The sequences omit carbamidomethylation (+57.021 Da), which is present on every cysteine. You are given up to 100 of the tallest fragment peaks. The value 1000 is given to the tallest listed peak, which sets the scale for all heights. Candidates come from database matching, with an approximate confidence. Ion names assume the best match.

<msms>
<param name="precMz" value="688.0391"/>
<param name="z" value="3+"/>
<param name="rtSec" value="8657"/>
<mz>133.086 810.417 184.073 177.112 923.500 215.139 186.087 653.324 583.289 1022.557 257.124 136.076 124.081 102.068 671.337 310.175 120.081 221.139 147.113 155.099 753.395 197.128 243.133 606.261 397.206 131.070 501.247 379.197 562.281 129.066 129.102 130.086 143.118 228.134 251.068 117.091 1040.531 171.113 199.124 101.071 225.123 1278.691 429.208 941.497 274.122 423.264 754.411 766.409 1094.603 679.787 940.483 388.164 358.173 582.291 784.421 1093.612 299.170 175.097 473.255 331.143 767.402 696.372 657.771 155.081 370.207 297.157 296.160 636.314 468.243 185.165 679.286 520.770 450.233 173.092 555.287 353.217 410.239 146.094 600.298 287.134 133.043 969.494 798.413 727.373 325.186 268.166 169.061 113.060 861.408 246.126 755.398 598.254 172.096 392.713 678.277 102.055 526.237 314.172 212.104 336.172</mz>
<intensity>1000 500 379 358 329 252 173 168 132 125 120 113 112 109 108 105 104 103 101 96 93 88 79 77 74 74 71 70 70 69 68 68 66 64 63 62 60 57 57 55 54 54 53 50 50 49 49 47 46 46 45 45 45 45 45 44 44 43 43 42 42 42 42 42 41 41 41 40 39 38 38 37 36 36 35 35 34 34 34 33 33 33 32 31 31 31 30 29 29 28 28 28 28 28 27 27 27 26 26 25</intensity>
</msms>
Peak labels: 147.113 is y1, 310.175 is y2, 423.264 is y3, 583.289 is y4, 696.372 is y5, 753.395 is y6, 810.417 is y7, 923.500 is y8, 1022.557 is y9, 1093.612 is y10, 1278.691 is y12, 243.133 is b2, 314.172 is b3, 600.298 is b6, 671.337 is b7, 784.421 is b8, 969.494 is b10, 1040.531 is b11, 129.102 is y1-H2O, 130.086 is y1-NH3, 225.123 is b2-H2O, 296.160 is b3-H2O, 397.206 is b4-H2O, 468.243 is b5-H2O, 582.291 is b6-H2O, 653.324 is b7-H2O, 766.409 is b8-H2O, 767.402 is b8-NH3, 102.055 is a1, 215.139 is a2, 228.134 is int. LGG, 257.124 is int. ANA, 287.134 is int. TAN, 299.170 is int. NAI, 331.143 is int. GLC, 358.173 is int. ATAN, 370.207 is int. ANAI, 388.164 is int. GGLC, 101.071 is imm Q, 133.043 is imm C(cam), 136.076 is imm Y
Ranking:
1) EIATANAIGQAVLGGLCLYK | near certain
Chemical formula: C91H152N24O28S; Mass error: +1.3 ppm; Matched intensity: 43%; Bond coverage: 15 of 19; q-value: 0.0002; From protein: Uncharacterized protein (D9Q98_000047, A0A9D4TY31); Position in protein: 106-125; Precursor neutral mass: 2061.095 Da

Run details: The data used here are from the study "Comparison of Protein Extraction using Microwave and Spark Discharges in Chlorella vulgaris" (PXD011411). Sample species: Chlorella vulgaris. Sample details: material: whole cells; treatment: spark discharge; extract: pellet; time: directly processed. Digestion enzyme: trypsin. Acquisition details: instrument Q Exactive, fragmentation HCD.